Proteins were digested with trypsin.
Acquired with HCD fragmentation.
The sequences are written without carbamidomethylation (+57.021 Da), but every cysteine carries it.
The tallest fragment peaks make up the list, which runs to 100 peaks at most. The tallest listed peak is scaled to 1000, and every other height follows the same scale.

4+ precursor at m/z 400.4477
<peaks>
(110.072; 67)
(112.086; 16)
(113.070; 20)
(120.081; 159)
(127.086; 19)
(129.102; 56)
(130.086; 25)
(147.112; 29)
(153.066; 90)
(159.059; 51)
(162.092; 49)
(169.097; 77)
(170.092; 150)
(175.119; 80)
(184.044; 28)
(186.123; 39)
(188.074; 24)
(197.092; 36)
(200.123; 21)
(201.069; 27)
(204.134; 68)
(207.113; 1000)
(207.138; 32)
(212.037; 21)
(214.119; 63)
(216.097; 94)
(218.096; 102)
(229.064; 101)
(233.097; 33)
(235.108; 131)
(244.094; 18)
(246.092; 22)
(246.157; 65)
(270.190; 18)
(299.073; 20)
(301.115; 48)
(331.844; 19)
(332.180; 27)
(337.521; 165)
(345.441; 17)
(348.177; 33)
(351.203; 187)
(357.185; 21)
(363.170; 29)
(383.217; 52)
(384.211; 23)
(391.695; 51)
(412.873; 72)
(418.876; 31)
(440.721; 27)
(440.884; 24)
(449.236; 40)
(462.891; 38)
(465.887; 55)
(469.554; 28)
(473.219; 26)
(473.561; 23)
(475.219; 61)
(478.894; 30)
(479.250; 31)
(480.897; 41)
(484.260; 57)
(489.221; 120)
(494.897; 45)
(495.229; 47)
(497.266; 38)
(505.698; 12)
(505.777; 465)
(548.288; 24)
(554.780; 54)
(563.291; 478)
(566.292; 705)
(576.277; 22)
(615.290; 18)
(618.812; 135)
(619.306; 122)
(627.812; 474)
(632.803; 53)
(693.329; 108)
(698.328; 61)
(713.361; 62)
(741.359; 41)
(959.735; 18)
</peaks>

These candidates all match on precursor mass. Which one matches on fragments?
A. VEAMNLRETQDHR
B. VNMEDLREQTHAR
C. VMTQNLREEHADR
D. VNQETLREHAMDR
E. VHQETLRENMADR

B, VNMEDLREQTHAR. Matched b and y fragment ions: 1 for A, 14 for B, 1 for C, 3 for D and 3 for E.

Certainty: almost certain
Ion assignments: 175.119 y1; 246.157 y2; 383.217 y3; 484.260 y4; 162.092 y4(3+); 741.359 y6; 449.236 y7(2+); 505.777 y8(2+); 337.521 y8(3+); 563.291 y9(2+); 627.812 y10(2+); 418.876 y10(3+); 693.329 y11(2+); 214.119 b2; 440.721 y7-NH3(2+); 497.266 y8-NH3(2+); 554.780 y9-NH3(2+); 618.812 y10-H2O(2+); 619.306 y10-NH3(2+); 197.092 b2-NH3; 186.123 a2; 110.072 H immonium; 112.086 R-NH3 immonium